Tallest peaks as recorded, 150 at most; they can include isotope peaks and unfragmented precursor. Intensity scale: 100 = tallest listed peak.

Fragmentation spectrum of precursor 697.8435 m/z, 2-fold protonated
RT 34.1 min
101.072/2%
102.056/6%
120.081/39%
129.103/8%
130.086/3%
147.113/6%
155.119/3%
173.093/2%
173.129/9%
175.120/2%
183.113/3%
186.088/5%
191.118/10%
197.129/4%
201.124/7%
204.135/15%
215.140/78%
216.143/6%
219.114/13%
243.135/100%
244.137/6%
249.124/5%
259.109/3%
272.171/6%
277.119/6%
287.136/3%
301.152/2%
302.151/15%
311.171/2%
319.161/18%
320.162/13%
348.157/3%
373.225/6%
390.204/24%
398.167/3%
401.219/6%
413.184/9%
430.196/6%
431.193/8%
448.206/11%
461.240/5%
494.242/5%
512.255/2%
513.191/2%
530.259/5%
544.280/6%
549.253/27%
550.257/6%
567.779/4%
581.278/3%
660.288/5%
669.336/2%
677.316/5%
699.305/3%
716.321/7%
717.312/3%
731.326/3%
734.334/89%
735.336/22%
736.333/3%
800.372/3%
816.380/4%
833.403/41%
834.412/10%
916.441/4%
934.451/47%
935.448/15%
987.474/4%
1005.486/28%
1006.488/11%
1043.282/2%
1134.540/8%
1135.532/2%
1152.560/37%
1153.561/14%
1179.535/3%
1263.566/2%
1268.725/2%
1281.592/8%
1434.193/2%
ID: IEFATVGQTEDGK
P(correct): 0.99
Mods: none
Elemental formula: C60H95N15O23
Calculated mass: 1393.6725 Da
Mass error: -0.1 ppm
Share of listed intensity explained: 91%
Cleavages seen: 12 of 12
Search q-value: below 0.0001
Protein: Proteasome subunit beta (FUG_LOCUS541811, A0A4U9EVF7)
Protein's organism: Gibberella zeae
Measured neutral mass: 1393.672 Da
Residues whose order the peaks leave open: none
Identified fragments: 101.072 [immonium Q] | 102.056 [immonium E] | 120.081 [immonium F] | 129.103 [y(1)-H2O] | 130.086 [y(1)-NH3] | 147.113 [y(1)] | 173.093 [internal-AT] | 173.129 [internal-TV-CO] | 183.113 [internal-TV-H2O] | 186.088 [internal-GQ] | 191.118 [internal-FA-CO] | 201.124 [internal-TV] | 204.135 [y(2)] | 215.140 [a(2)] | 216.143 [a(2) isotope] | 219.114 [internal-FA] | 243.135 [b(2)] | 244.137 [b(2) isotope] | 249.124 [internal-EF-CO] | 259.109 [internal-EF-H2O] | 277.119 [internal-EF] | 287.136 [internal-GQT] | 301.152 [y(3)-H2O] | 302.151 [internal-FAT-H2O] | 319.161 [y(3)] | 320.162 [internal-FAT] | 348.157 [internal-EFA] | 390.204 [b(3)] | 430.196 [y(4)-H2O] | 448.206 [y(4)] | 461.240 [b(4)] | 494.242 [y(10)-H2O++] | 544.280 [b(5)-H2O] | 549.253 [y(5)] | 550.257 [y(5) isotope] | 567.779 [y(11)-H2O++] | 660.288 [y(6)-NH3] | 677.316 [y(6)] | 716.321 [y(7)-H2O] | 717.312 [y(7)-NH3] | 734.334 [y(7)] | 735.336 [y(7) isotope] | 736.333 [y(7) 2nd isotope] | 816.380 [y(8)-NH3] | 833.403 [y(8)] | 834.412 [y(8) isotope] | 916.441 [y(9)-H2O] | 934.451 [y(9)] | 935.448 [y(9) isotope] | 987.474 [y(10)-H2O] | 1005.486 [y(10)] | 1006.488 [y(10) isotope] | 1134.540 [y(11)-H2O] | 1152.560 [y(11)] | 1153.561 [y(11) isotope] | 1281.592 [y(12)]

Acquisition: The sample was taken from Fusarium graminearum. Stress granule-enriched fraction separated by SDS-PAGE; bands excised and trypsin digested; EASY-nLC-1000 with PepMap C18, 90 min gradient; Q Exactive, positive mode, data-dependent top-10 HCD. Recorded for this sample: extract: stress granule-enriched fraction. The sample was digested using trypsin. Tandem mass spectra were obtained on Q Exactive.